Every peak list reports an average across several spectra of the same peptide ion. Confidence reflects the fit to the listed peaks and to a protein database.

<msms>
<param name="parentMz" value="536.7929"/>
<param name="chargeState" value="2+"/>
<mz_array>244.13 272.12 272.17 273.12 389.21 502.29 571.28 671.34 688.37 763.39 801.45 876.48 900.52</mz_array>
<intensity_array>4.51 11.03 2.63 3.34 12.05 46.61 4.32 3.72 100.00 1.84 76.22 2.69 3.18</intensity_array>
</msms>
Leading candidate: DGVLWLVDR, 99%
Formula: C49H77N13O14; Monoisotopic mass: 1071.5713 Da; Backbone bonds with an ion: 5 of 8; Order not fixed by the main ion series: D1-G2, V7-R9
Peaks accounted for: 244.13 a3 | 272.12 b3 | 273.12 y2-17 | 389.21 y3 | 502.29 y4 | 571.28 b5 | 671.34 y5-17 | 688.37 y5 | 801.45 y6 | 900.52 y7

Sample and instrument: Sample origin: Zea mays. The spectra were recorded with CID fragmentation.